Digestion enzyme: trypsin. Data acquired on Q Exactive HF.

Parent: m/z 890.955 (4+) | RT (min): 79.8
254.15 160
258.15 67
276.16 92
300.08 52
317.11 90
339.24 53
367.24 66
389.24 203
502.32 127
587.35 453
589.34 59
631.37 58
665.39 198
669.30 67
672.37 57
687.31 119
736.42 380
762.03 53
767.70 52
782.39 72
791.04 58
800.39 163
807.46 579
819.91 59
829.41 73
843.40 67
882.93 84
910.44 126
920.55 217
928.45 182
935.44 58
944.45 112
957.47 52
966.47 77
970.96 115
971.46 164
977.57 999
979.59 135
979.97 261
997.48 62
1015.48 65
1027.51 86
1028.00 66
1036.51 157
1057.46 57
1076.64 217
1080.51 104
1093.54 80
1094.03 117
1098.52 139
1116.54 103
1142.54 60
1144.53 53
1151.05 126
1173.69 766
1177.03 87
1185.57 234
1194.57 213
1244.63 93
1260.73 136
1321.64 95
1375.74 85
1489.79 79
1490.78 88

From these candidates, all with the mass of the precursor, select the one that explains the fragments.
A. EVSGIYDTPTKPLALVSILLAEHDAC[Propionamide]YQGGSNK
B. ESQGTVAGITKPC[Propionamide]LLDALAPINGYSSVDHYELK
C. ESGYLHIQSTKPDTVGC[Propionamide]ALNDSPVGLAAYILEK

Option C.

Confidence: 99%
Ions assigned:
977.57,y9
1173.69,y11
807.46,y7
587.35,y11++
736.42,y6
979.97,b18++
1185.57,b22-H2O++
1076.64,y10
920.55,y8
1194.57,b22++
389.24,y3
665.39,y5
928.45,b8
971.46,b18-NH3++
800.39,b7
254.15,int. PVG
1036.51,b19++
1098.52,b10-H2O
1260.73,y12
502.32,y4
910.44,b8-H2O
1151.05,b21++
687.31,b6
1094.03,b20++ iso1
970.96,b18-H2O++
944.45,b17++
1116.54,b10
1244.63,b11
276.16,y2
317.11,int. NDS
1027.51,b19-H2O++
1375.74,y13
1093.54,b20++
1489.79,y14
782.39,b7-H2O
669.30,b6-H2O
258.15,y2-H2O
367.24,int. PVGL
1028.00,b19-NH3++
1015.48,b9
997.48,b9-H2O
1142.54,b21-NH3++
819.91,b15-H2O++
935.44,b17-H2O++
767.70,b21+++